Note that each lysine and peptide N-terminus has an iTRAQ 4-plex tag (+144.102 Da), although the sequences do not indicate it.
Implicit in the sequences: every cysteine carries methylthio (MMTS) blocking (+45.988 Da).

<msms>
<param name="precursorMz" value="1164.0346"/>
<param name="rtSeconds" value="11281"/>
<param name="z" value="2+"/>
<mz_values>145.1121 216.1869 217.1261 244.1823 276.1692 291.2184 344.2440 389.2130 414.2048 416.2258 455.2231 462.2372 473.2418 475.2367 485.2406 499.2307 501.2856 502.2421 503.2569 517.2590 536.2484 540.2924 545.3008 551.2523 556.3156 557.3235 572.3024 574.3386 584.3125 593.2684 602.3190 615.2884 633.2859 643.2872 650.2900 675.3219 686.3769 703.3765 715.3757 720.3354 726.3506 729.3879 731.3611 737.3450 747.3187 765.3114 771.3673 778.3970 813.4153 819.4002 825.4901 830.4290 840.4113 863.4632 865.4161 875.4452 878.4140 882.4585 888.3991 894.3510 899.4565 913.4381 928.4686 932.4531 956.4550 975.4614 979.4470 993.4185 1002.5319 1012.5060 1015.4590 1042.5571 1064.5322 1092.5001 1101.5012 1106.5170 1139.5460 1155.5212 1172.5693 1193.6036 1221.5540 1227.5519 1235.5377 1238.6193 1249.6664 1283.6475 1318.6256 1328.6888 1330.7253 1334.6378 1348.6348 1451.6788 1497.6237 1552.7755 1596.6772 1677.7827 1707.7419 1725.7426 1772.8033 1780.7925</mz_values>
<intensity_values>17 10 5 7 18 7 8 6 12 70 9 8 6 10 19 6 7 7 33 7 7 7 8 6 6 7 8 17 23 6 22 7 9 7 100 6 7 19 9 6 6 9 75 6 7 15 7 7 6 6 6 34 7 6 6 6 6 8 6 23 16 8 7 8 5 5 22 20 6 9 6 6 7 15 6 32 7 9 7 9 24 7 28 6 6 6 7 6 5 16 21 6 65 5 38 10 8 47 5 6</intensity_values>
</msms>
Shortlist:
1. VGDSVEVCLELVEDGMGETR (near certain, 99%)
PTMs: only the fixed ones | Monoisotopic mass: 2326.0613 Da | Precursor error: -2.8 ppm | Intensity explained: 61% | Cleavages seen: 16 of 19 | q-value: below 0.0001 | Precursor neutral mass: 2326.055 Da | Stretches of unproven order: G2-D3, G17-E18, T19-R20
Peak assignments: a(1) (216.1869), b(1) (244.1823), y(2) (276.1692), b(3) (416.2258), y(4) (462.2372), b(4)-18 (485.2406), b(4) (503.2569), b(5)-18 (584.3125), y(5) (593.2684), b(5) (602.3190), y(6) (650.2900), b(6) (731.3611), y(7)-18 (747.3187), y(7) (765.3114), b(7) (830.4290), y(8) (894.3510), b(8) (979.4470), y(9) (993.4185), b(9) (1092.5001), y(10) (1106.5170), precursor-17(2+) (1155.5212), b(10) (1221.5540), y(11) (1235.5377), b(11) (1334.6378), y(12) (1348.6348), y(13) (1497.6237), y(14) (1596.6772), b(14) (1677.7827), y(15)-18 (1707.7419), y(15) (1725.7426)

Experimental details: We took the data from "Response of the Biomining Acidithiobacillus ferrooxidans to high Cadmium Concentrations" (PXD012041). The sample analysed here came from Acidithiobacillus ferrooxidans ATCC 53993. Recorded for this sample: strain: ATCC 53993; material: cells; itraq mix: control (114), adapted to 100 mM CdSO4 (115), 60 min shock in 75 mM CdSO4 (116). The proteins were cleaved with trypsin. The mass spectrometer was TripleTOF 5600.